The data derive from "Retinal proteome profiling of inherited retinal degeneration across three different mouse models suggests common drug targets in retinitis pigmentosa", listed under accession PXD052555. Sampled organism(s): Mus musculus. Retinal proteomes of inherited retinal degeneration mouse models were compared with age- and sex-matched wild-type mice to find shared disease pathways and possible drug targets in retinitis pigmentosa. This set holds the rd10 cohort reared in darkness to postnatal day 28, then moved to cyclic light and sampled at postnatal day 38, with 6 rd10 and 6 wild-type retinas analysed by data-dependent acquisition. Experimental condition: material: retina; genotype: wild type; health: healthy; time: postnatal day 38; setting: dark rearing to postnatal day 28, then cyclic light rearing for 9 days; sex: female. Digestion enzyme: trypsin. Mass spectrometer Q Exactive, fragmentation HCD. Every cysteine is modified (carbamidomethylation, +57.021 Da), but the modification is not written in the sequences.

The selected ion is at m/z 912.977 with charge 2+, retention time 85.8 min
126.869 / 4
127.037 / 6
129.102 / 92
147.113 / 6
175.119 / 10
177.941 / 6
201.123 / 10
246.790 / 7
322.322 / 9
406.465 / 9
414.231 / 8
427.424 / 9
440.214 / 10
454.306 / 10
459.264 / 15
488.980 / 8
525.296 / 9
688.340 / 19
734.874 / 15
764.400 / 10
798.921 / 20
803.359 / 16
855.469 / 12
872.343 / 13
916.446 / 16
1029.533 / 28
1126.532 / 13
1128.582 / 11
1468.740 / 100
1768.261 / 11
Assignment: DLKPENVLLDNDGNIR
Chance of being right: 99%
Lower-ranked matches: n/a
Mods: none
Elemental formula: C77H129N23O28
Theoretical neutral mass: 1823.9377 Da
Intensity explained: 53%
Cleavages seen: 9 of 15
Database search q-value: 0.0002
Observed mass: 1823.939 Da
Residues whose order the peaks leave open: P4-V7, N11-D12, G13-I15
Assigned peaks: 175.119 -> y1+; 201.123 -> a2+; 440.214 -> PENV internal; 459.264 -> y4+; 688.340 -> y6+; 734.874 -> y13++; 798.921 -> y14++; 803.359 -> y7+; 855.469 -> y15++; 916.446 -> y8+; 1029.533 -> y9+; 1468.740 -> y13+